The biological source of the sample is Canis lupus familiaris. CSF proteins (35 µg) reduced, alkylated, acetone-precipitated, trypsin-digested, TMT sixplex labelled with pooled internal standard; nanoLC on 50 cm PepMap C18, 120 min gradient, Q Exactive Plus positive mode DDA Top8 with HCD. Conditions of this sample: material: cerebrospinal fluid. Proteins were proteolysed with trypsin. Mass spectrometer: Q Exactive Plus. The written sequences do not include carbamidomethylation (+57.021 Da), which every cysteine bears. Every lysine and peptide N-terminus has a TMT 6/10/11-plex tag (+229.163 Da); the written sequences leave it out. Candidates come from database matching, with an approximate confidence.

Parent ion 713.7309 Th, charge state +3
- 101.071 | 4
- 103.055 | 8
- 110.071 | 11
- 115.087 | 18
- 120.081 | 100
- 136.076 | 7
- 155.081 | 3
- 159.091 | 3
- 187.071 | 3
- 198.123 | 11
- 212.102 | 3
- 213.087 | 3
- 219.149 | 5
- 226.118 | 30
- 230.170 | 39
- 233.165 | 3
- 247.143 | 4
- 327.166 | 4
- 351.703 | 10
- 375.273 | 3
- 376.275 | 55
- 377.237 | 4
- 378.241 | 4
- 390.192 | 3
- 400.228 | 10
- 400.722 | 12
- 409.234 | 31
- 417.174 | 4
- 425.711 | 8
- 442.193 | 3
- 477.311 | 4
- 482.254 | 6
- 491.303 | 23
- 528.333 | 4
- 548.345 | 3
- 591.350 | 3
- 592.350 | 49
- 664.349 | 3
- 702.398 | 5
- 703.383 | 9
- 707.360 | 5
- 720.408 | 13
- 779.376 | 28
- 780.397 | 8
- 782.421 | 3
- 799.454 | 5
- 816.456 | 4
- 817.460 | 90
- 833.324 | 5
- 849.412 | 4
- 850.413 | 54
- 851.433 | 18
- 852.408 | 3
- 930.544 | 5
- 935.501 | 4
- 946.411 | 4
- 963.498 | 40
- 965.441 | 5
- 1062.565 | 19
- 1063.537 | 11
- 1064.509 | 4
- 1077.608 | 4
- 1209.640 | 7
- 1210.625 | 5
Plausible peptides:
#1 GFTEDAIVFLPQTDK (0.99)
Modified residues: only the fixed ones
Mass error: +2.0 ppm
Matched intensity: 79%
Bonds covered: 11 of 14
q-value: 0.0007
Measured neutral mass: 2138.171 Da
Specificity: one end was not made by the enzyme
Order taken from the database: G1-E4
Annotated peaks:
376.275  y1
491.303  y2
592.350  y3
720.408  y4
817.460  y5
409.234  y5++
930.544  y6
1077.608  y7
664.349  b4
779.376  b5
850.413  b6
963.498  b7
1062.565  b8
1209.640  b9
702.398  y4-H2O
703.383  y4-NH3
351.703  y4-H2O++
799.454  y5-H2O
400.228  y5-H2O++
400.722  y5-NH3++
935.501  a7
187.071  int. DA
198.123  int. PQ-CO
219.149  int. VF-CO
226.118  int. PQ
247.143  int. VF
327.166  int. PQT
442.193  int. PQTD
101.071  immonium Q
120.081  immonium F
230.170  cleaved tag